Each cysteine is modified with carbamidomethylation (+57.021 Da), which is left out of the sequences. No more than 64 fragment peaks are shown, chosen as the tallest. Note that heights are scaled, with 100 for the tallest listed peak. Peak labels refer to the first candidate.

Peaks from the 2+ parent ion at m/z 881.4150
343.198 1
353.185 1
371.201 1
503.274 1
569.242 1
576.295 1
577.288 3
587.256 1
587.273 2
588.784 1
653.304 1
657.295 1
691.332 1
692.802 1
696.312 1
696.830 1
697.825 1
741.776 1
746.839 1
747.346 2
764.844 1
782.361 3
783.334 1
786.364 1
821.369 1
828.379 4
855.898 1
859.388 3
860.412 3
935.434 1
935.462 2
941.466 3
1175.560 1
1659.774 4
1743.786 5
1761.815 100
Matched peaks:
| m/z | ion |
|---|---|
| 576.295 | y5 |
| 828.379 | y7 |
| 941.466 | y8 |
| 1175.560 | y10 |
| 696.312 | y12(2+) |
| 746.839 | y13(2+) |
| 782.361 | y14(2+) |
| 587.273 | b6 |
| 821.369 | b8 |
| 353.185 | b4-H2O |
| 1761.815 | parent |
| 747.346 | y13(2+) iso1 |
Candidates:
* TPATSESFIHDGSAWR | 90%
Modified residues: none
Mass error: +2.1 ppm
Matched intensity: 75%
Bonds covered: 7 of 15
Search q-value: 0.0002
Organism: Caulobacter vibrioides
Neutral mass: 1760.815 Da

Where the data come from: Source species: Caulobacter vibrioides NA1000. The sample: strain: NA1000; medium: PYE. Proteolysis was carried out with trypsin. Note that the instrument was timsTOF Pro.